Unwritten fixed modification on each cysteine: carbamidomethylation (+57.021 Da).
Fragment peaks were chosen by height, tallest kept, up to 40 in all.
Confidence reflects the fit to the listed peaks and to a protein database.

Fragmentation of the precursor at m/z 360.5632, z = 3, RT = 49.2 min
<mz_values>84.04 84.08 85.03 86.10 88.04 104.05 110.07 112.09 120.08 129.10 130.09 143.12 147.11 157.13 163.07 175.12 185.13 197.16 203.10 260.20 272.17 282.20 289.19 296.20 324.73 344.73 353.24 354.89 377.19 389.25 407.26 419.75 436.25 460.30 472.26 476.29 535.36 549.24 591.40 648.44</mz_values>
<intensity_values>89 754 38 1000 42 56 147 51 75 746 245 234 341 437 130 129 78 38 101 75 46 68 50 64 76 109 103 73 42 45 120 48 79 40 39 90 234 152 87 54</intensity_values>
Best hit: KIRPLPPMK [confident]
Modifications: none; Theoretical neutral mass: 1078.6685 Da; Share of listed intensity explained: 59%; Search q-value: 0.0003; Stretches of unproven order: R3-L5, P7-M8
Fragment annotation:
immonium K-NH3: 84.08
immonium L/I: 86.10
immonium M: 104.05
immonium R-NH3: 112.09
y1-H2O: 129.10
y1-NH3: 130.09
y1: 147.11
b5-NH3++: 296.20
b6-NH3++: 344.73
b6++: 353.24
p-NH3+++: 354.89
y7++: 419.75
y4: 472.26
y8++: 476.29
b5-NH3: 591.40

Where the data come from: Organisms in this study: Homo sapiens and Mus musculus. The peptides come from proteins digested with trypsin. The mass spectrometer used for acquisition was Q Exactive.